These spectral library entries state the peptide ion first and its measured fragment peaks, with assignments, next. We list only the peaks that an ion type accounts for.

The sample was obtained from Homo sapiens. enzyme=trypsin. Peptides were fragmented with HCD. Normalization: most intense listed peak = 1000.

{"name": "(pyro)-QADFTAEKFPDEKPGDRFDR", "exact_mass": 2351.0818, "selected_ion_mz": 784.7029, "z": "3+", "mz_values": [120.080, 175.119, 240.134, 258.145, 297.161, 298.103, 417.176, 431.712, 445.171, 476.250, 495.758, 528.209, 546.218, 560.279, 573.281, 593.318, 599.244, 657.317, 657.810, 666.319, 685.668, 724.014, 739.853, 778.700, 794.892, 803.900, 845.394, 859.422, 868.421, 894.938, 895.437, 903.940, 945.452, 954.463, 1003.451], "intensity_values": [916, 1000, 211, 189, 175, 241, 375, 176, 209, 148, 220, 694, 526, 564, 97, 101, 275, 191, 143, 882, 314, 117, 711, 187, 109, 533, 94, 133, 485, 119, 162, 629, 100, 294, 97], "assignment": ["immonium F", "y1", "internal EK-H2O", "internal EK", "y4^2", "b3", "a4", "y7^2", "b4", "internal AEKF", "y8^2", "b5-H2O", "b5", "y9^2", "internal PGDRF", "y4", "b6-H2O", "y11-H2O^2", "y11-NH3^2", "y11^2", "y17^3", "y18^3", "y12^2", "p-H2O^3", "y13-H2O^2", "y13^2", "y7-NH3", "y14-H2O^2", "y14^2", "y15-H2O^2", "y15-H2O^2+i", "y15^2", "y16-H2O^2", "y16^2", "b9-H2O"]}
Confidence: 99%